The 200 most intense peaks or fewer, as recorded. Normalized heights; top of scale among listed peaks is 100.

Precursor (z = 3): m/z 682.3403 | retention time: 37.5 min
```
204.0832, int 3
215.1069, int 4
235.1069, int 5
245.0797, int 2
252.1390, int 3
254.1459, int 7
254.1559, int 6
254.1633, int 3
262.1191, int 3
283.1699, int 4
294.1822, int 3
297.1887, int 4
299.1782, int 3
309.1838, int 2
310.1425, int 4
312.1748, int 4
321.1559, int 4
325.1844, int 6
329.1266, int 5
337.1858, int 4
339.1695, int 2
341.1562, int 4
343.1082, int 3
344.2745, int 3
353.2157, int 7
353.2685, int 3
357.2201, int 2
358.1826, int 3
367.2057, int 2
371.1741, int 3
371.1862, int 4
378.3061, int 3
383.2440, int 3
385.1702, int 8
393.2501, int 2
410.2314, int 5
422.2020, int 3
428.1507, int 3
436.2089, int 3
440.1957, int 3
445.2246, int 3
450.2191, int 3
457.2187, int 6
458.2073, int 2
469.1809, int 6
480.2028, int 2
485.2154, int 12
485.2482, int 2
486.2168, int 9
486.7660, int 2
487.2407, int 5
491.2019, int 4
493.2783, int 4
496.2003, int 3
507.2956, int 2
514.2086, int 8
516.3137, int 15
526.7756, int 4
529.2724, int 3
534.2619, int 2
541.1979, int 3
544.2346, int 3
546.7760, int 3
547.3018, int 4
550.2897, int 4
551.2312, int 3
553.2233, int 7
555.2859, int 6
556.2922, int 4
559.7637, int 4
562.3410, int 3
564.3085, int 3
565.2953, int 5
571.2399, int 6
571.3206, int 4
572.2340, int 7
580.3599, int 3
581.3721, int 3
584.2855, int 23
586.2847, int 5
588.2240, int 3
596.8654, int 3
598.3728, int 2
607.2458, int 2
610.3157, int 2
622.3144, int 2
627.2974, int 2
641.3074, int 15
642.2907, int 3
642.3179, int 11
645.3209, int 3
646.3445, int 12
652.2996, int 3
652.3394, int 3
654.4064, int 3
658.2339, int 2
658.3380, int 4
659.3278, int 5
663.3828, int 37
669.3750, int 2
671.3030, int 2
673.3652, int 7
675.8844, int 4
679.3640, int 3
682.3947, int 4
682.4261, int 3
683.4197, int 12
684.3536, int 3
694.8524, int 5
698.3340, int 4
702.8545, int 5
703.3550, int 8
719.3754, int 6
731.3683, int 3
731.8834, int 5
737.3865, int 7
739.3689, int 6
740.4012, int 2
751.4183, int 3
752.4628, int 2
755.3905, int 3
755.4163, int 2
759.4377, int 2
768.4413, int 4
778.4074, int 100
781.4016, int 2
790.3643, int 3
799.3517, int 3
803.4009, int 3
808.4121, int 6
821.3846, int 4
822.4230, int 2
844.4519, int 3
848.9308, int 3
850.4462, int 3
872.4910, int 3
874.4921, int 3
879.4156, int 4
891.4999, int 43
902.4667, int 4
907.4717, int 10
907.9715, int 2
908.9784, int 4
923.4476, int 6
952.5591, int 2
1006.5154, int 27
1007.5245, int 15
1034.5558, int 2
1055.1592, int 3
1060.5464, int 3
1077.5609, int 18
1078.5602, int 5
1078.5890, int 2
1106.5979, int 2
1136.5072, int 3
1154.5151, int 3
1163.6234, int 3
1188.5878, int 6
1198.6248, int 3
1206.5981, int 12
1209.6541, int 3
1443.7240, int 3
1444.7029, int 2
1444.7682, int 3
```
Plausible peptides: {"C(cam)APGVVGPTEADIDFDIIR": "99%"}
Theoretical neutral mass: 2043.9935 Da | Share of listed intensity explained: 45% | Cleavages seen: 12 of 18 | From protein: Filamin-A (Flna, Q8BTM8) | Stretches of unproven order: C1-A2, G4-V5, P8-T9, D16-R19
Annotated peaks: 204.0832: a2, 325.1844: internal APGV, 329.1266: b3, 353.2157: internal PGVV, 385.1702: internal GPTE, 485.2154: b5, 507.2956: internal PGVVGP, 516.3137: y4, 556.2922: a6, 584.2855: b6, 627.2974: internal PTEADI, 641.3074: b7, 645.3209: y11-H2O++, 663.3828: y5, 702.8545: y12++, 703.3550: y12++ M+1, 731.3683: y13++, 778.4074: y6, 891.4999: y7, 907.4717: y17++, 907.9715: y17++ M+1, 1006.5154: y8, 1007.5245: y8 M+1, 1077.5609: y9, 1078.5602: y9 M+1, 1136.5072: b12-H2O, 1154.5151: b12, 1188.5878: y10-H2O, 1206.5981: y10, 1443.7240: y13-H2O, 1444.7029: y13-NH3

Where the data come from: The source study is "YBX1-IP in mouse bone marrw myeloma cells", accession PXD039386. Organism of origin: Mus musculus. Experimental condition: material: bone marrow myeloma cells; treatment: immunoprecipitation with anti-YBX1 antibody; extract: YBX1 immunoprecipitate, in-gel trypsin digest. The proteins had been digested by trypsin. These are CID spectra acquired on Q Exactive HF.